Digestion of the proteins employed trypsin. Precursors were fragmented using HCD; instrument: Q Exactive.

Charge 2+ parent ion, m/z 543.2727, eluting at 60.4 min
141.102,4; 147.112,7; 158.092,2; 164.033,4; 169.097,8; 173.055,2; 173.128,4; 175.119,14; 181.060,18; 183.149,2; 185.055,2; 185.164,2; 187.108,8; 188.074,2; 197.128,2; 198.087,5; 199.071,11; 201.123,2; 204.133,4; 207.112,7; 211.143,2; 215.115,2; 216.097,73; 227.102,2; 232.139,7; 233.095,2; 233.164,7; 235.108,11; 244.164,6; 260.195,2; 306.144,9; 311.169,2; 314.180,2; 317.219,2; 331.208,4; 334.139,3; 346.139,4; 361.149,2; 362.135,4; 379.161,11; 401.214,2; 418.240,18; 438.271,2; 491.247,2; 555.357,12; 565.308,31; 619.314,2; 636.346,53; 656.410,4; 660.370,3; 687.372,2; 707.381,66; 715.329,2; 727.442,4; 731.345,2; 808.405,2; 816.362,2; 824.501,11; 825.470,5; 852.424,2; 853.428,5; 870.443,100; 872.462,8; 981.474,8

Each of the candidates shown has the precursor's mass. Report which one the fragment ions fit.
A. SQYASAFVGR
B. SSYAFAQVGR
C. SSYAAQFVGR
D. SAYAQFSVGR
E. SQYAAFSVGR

Option E, SQYAAFSVGR. Number of matched b and y ions: 8 for A, 3 for B, 3 for C, 5 for D and 10 for E.

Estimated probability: 0.99
Fragment matches: 158.092 y1-NH3 | 169.097 SV-H2O internal | 175.119 y1 | 187.108 SV internal | 198.087 b2-H2O | 199.071 b2-NH3 | 207.112 YA-CO internal | 215.115 y2-NH3 | 216.097 b2 | 232.139 y2 | 235.108 YA internal | 306.144 YAA internal | 314.180 y3-NH3 | 331.208 y3 | 361.149 b3-H2O | 362.135 b3-NH3 | 379.161 b3 | 401.214 y4-NH3 | 418.240 y4 | 491.247 y9-NH3++ | 565.308 y5 | 619.314 y6-NH3 | 636.346 y6 | 707.381 y7 | 870.443 y8 | 981.474 y9-NH3